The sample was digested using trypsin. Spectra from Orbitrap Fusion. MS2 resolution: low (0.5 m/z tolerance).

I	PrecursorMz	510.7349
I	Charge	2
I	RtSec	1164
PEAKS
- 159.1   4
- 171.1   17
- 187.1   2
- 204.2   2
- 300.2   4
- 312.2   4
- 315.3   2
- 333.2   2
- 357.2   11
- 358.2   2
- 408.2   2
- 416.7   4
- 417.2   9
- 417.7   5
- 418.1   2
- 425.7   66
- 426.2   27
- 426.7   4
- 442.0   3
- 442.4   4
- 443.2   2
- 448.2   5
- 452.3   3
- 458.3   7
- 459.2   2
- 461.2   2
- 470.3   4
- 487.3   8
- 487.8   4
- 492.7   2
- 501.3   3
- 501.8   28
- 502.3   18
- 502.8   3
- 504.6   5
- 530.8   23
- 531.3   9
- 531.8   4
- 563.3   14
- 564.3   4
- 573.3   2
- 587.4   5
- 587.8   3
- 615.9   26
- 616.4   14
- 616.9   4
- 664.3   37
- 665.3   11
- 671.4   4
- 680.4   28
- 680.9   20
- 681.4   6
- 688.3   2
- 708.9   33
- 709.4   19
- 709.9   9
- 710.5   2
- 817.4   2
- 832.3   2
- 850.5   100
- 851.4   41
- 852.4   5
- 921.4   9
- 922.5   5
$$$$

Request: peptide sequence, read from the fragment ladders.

A neutral mass of 1019.455 Da follows from the precursor at m/z 510.7349 with charge 2+.

We read the y series from the C-terminus, starting from water plus a proton (19.018):
y2 204.2: +185.2 = a gap that may be A + N, or G + K/Q (this step gives no order)
y3 333.2: +129.0 = E
y4 448.2: +115.0 = D
y5 563.3: +115.1 = D
y6 664.3: +101.0 = T
y7 850.5: +186.2 = W
y8 921.4: +70.9 = A
Delta mass, final y ion to intact peptide (MH+): 99.1 = V

b ladder, read from the N-terminal end, beginning with a proton (1.007):
b2 171.1: +170.1 = a gap that may be A + V, or G + L/I (this step gives no order)
b3 357.2: +186.1 = W
b4 458.3: +101.1 = T
b5 573.3: +115.0 = D
b6 688.3: +115.0 = D
b7 817.4: +129.1 = E
Gap between the last b ion and the whole peptide (MH+, less water): 185.1 = a gap that may be A + N, or G + K/Q (this step gives no order)

Result: VAWTDDE[185.2 Da], incomplete where a mass is shown.

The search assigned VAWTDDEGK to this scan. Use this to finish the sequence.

185.2: GK, 185.116 by calculation
Calculated mass 1019.456 Da; observed 1019.455 Da.

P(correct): 99%
Peaks accounted for:
y2	204.2
y3	333.2
y4	448.2
y5	563.3
y6	664.3
y7	850.5
y7++	425.7
y8	921.4
b2	171.1
b3	357.2
b4	458.3
b5	573.3
b6	688.3
b7	817.4
y2-NH3	187.1
y7-H2O	832.3
precursor-H2O++	501.8
immonium W	159.1
b3 13C	358.2
b4 13C	459.2
y5 13C	564.3
y6 13C	665.3
y7 13C	851.4
y8 13C	922.5